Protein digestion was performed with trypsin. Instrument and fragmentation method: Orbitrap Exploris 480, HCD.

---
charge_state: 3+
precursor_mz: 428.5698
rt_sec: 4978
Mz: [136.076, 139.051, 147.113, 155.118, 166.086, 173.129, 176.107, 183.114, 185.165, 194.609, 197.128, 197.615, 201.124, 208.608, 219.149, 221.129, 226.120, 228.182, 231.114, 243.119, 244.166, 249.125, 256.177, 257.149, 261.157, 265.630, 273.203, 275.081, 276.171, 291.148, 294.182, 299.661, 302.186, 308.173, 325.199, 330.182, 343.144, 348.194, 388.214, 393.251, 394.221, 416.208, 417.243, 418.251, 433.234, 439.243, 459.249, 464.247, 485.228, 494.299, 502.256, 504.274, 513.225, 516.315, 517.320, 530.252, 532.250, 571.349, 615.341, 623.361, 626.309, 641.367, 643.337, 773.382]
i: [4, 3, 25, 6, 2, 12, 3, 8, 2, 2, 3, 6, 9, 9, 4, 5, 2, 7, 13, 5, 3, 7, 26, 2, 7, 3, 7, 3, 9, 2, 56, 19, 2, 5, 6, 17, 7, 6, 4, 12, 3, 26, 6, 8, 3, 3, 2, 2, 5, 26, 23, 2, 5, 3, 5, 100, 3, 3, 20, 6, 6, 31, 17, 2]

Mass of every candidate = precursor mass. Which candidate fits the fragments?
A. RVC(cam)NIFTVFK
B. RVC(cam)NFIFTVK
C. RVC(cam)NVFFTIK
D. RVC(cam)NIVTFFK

Answer: A
The number of matched b and y ions is 12 for A, 7 for B, 6 for C and 10 for D.

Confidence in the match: 0.99
What each peak is: 147.113: y(1)+ | 173.129: internal-TV-CO | 183.114: internal-TV-H2O | 197.128: y(3)++ | 201.124: internal-TV | 208.608: b(3)++ | 221.129: internal-FT-CO | 228.182: a(2)+ | 231.114: internal-FT-H2O | 249.125: internal-FT | 256.177: b(2)+ | 265.630: b(4)++ | 275.081: internal-C(cam)N | 276.171: y(2)-H2O+ | 294.182: y(2)+ | 330.182: internal-FTV-H2O | 348.194: internal-FTV | 388.214: a(3)+ | 393.251: y(3)+ | 416.208: b(3)+ | 494.299: y(4)+ | 502.256: a(4)+ | 513.225: b(4)-NH3+ | 530.252: b(4)+ | 615.341: a(5)+ | 623.361: y(5)-H2O+ | 626.309: b(5)-NH3+ | 641.367: y(5)+ | 643.337: b(5)+ | 773.382: b(6)-NH3+